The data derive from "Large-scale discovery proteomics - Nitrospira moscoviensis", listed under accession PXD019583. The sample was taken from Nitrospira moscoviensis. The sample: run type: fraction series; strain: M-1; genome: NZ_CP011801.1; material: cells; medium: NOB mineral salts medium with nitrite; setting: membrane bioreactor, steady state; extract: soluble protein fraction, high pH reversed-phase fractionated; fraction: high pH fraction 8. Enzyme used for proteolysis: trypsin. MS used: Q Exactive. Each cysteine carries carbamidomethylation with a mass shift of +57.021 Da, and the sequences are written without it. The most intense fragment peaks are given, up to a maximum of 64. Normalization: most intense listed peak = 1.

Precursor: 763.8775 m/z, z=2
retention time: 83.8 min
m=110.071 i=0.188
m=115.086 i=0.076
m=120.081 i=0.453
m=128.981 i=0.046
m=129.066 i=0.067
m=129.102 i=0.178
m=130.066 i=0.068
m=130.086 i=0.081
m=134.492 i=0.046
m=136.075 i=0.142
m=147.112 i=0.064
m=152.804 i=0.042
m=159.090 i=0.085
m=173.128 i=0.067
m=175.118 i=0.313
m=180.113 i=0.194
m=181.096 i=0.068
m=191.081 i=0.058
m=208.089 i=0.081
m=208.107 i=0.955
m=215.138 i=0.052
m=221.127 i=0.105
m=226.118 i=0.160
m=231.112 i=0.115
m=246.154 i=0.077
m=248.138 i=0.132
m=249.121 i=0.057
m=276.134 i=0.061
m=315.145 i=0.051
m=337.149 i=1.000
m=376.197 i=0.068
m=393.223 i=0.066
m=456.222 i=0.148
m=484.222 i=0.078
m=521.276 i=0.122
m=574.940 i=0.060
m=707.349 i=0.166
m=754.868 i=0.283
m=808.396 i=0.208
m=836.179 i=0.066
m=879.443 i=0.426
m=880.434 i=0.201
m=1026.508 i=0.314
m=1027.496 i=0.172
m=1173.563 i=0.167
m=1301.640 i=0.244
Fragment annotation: imm. F (120.081), imm. W (159.090), y1 (175.118), b2-H2O (208.107), b2 (226.118), y2 (246.154), int(QF-CO) (248.138), int(QF) (276.134), int(WQ) (315.145), b3-NH3 (337.149), y3-NH3 (376.197), y3 (393.223), b4-NH3 (484.222), y4 (521.276), y5 (707.349), precursor-H2O^2+ (754.868), y6 (808.396), y7 (879.443), y8 (1026.508), y9 (1173.563), y10 (1301.640)
Candidate: QPQFFATWQFAR
Confidence in the match: secure, 99%
PTMs: none
Calculated monoisotopic mass: 1525.7466 Da
Explained intensity: 69%
Backbone bonds with an ion: 10 of 11
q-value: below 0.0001
From protein: DUF1207 domain-containing protein (NITMOv2_3970, A0A0K2GHL1)
Precursor neutral mass: 1525.740 Da